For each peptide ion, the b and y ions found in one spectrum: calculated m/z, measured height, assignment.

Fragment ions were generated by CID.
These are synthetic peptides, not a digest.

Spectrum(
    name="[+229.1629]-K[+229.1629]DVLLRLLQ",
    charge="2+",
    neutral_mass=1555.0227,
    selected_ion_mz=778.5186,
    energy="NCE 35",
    productMz=np.array([260.160, 373.245, 378.261, 457.807, 485.308, 514.349, 529.346, 587.428, 592.400, 642.430, 648.942, 702.455, 705.484, 755.514, 801.523, 854.582, 914.608, 969.609, 1027.692, 1183.793, 1296.877, 1409.961]),
    abundance=np.array([60, 20, 10, 50, 20, 90, 70, 100, 480, 170, 870, 510, 1000, 410, 60, 460, 80, 100, 90, 50, 60, 70]),
    ann=["y2", "y3", "y6++", "b4++", "y8++", "b5++", "y4", "b1", "b6++", "y5", "b7++", "b2", "b8++", "y6", "b3", "y7", "b4", "y8", "b5", "b6", "b7", "b8"]
)

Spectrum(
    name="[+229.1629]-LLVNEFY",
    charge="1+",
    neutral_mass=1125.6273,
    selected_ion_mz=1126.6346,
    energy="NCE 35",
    productMz=np.array([343.254, 456.338, 555.407, 572.235, 669.450, 798.492, 945.561]),
    abundance=np.array([110, 340, 410, 10, 300, 1000, 940]),
    ann=["b1", "b2", "b3", "y4", "b4", "b5", "b6"]
)

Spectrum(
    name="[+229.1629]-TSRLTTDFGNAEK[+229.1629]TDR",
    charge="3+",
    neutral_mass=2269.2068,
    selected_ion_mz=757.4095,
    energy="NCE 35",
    productMz=np.array([331.218, 374.729, 474.769, 502.782, 531.791, 560.301, 574.351, 576.317, 604.827, 633.836, 661.849, 691.349, 697.367, 741.873, 761.889, 788.483, 792.397, 848.939, 877.494, 940.518, 948.531, 970.505, 991.041, 1004.557, 1048.555, 1119.596, 1208.647, 1266.664, 1522.770]),
    abundance=np.array([10, 60, 10, 350, 20, 10, 20, 10, 10, 850, 50, 20, 20, 30, 10, 10, 10, 30, 10, 20, 20, 40, 20, 460, 1000, 10, 10, 80, 20]),
    ann=["b1", "y4++", "y6++", "b7++", "y7++", "y8++", "b3", "b8++", "b9++", "y9++", "b10++", "y10++", "b11++", "y11++", "b12++", "b5", "y12++", "y13++", "y5", "b13++", "y6", "y15++", "b14++", "b7", "b15++", "y8", "b9", "y9", "b12"]
)

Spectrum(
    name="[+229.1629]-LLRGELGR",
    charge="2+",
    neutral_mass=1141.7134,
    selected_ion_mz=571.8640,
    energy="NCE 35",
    productMz=np.array([175.119, 232.140, 335.234, 343.254, 344.198, 345.224, 399.755, 400.741, 456.338, 474.267, 484.808, 531.289, 612.439, 669.461, 687.390, 798.503, 800.474, 911.588, 968.609]),
    abundance=np.array([130, 30, 10, 120, 40, 910, 100, 30, 190, 40, 210, 310, 170, 40, 50, 1000, 110, 30, 340]),
    ann=["y1", "y2", "b4++", "b1", "y6++", "y3", "b5++", "y7++", "b2", "y4", "b7++", "y5", "b3", "b4", "y6", "b5", "y7", "b6", "b7"]
)

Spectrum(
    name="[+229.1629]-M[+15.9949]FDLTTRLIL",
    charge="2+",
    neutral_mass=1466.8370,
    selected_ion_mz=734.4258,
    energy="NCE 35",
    productMz=np.array([245.186, 358.270, 358.737, 377.206, 472.792, 514.371, 524.274, 546.327, 555.794, 612.336, 615.419, 639.301, 668.878, 716.466, 752.385, 829.551, 853.433, 944.578, 954.480, 1091.646, 1110.582, 1223.666]),
    abundance=np.array([10, 20, 20, 70, 10, 160, 70, 40, 260, 300, 90, 510, 1000, 470, 40, 900, 40, 50, 20, 100, 20, 20]),
    ann=["y2", "y3", "y6++", "b1", "y8++", "y4", "b2", "y9++", "b7++", "b8++", "y5", "b3", "b9++", "y6", "b4", "y7", "b5", "y8", "b6", "y9", "b7", "b8"]
)

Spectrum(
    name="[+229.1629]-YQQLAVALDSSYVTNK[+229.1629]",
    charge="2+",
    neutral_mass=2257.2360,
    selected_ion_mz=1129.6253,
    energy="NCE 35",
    productMz=np.array([376.276, 393.234, 490.319, 521.292, 591.366, 649.351, 690.435, 762.435, 805.454, 833.472, 853.498, 932.540, 933.512, 940.530, 1003.577, 1027.562, 1116.661, 1142.589, 1231.688, 1255.673, 1318.720, 1326.710, 1405.752, 1425.779, 1496.816, 1568.816, 1609.900, 1667.884, 1737.958, 1768.932, 1866.017, 1882.975]),
    abundance=np.array([90, 90, 90, 180, 310, 410, 160, 500, 40, 900, 100, 950, 310, 140, 570, 1000, 110, 280, 680, 390, 80, 870, 30, 360, 390, 50, 100, 140, 40, 40, 40, 60]),
    ann=["y1", "b1", "y2", "b2", "y3", "b3", "y4", "b4", "y13++", "b5", "y5", "b6", "y15++", "y6", "b7", "y7", "b8", "y8", "b9", "y9", "b10", "y10", "b11", "y11", "y12", "b12", "y13", "b13", "y14", "b14", "y15", "b15"]
)

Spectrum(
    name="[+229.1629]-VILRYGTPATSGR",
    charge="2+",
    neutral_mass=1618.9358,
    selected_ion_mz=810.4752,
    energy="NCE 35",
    productMz=np.array([319.172, 329.239, 420.220, 442.323, 491.257, 516.824, 533.275, 555.407, 588.310, 589.817, 600.869, 646.359, 651.393, 689.358, 694.909, 711.508, 723.419, 746.379, 874.571, 909.442, 931.593, 1032.640, 1129.693, 1200.730, 1301.778, 1445.831]),
    abundance=np.array([91, 455, 91, 500, 227, 45, 91, 364, 409, 136, 136, 182, 182, 136, 500, 545, 1000, 682, 136, 1000, 91, 364, 182, 136, 91, 591]),
    ann=["y3", "b1", "y4", "b2", "y5", "b7++", "y10++", "b3", "y6", "y11++", "b9++", "y12++", "b10++", "y7", "b11++", "b4", "b12++", "y8", "b5", "y9", "b6", "b7", "b8", "b9", "b10", "b12"]
)

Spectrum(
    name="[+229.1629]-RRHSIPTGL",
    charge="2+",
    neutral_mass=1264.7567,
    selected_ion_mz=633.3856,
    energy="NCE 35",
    productMz=np.array([290.171, 362.703, 383.735, 386.271, 387.224, 440.754, 488.804, 500.308, 539.328, 542.372, 567.838, 587.340, 679.431, 724.399, 766.463, 879.547, 880.500, 1077.648]),
    abundance=np.array([100, 10, 90, 150, 590, 440, 310, 500, 60, 400, 1000, 60, 70, 400, 20, 110, 250, 10]),
    ann=["y3", "y7++", "b4++", "b1", "y4", "y8++", "b6++", "y5", "b7++", "b2", "b8++", "y6", "b3", "y7", "b4", "b5", "y8", "b7"]
)

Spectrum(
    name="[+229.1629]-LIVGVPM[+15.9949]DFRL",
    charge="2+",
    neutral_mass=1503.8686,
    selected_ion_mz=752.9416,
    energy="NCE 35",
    productMz=np.array([343.254, 435.271, 456.338, 555.407, 612.428, 687.394, 711.497, 794.387, 950.476, 1049.545, 1070.612, 1162.629]),
    abundance=np.array([177, 1000, 235, 235, 177, 412, 588, 118, 177, 177, 529, 118]),
    ann=["b1", "y3", "b2", "b3", "b4", "b10++", "b5", "y6", "y8", "y9", "b8", "y10"]
)

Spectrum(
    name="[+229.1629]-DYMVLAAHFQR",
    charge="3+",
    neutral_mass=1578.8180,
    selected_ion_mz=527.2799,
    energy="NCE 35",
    productMz=np.array([175.119, 294.156, 303.178, 329.675, 345.197, 365.193, 421.735, 450.246, 471.269, 508.260, 536.790, 565.797, 587.305, 618.321, 639.301, 658.342, 703.360, 729.379, 738.369, 842.463, 851.453, 922.491, 993.528]),
    abundance=np.array([79, 342, 105, 184, 53, 290, 263, 579, 184, 263, 26, 368, 684, 53, 658, 579, 158, 579, 1000, 184, 237, 158, 211]),
    ann=["y1", "y4++", "y2", "y5++", "b1", "y6++", "y7++", "y3", "y8++", "b2", "y9++", "b8++", "y4", "y10++", "b3", "y5", "b10++", "y6", "b4", "y7", "b5", "b6", "b7"]
)

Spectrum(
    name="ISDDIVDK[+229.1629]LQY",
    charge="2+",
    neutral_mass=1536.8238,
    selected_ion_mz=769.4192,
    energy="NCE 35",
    productMz=np.array([310.140, 423.224, 431.177, 497.792, 544.261, 558.311, 611.848, 614.853, 643.330, 669.361, 678.882, 712.877, 758.357, 780.482, 895.509, 994.577, 1107.661, 1115.615, 1222.688, 1228.699]),
    abundance=np.array([50, 40, 70, 20, 80, 180, 10, 210, 90, 140, 1000, 30, 40, 80, 220, 180, 20, 210, 10, 270]),
    ann=["y2", "y3", "b4", "y6++", "b5", "b8++", "y8++", "b9++", "b6", "y9++", "b10++", "y10++", "b7", "y4", "y5", "y6", "y7", "b8", "y8", "b9"]
)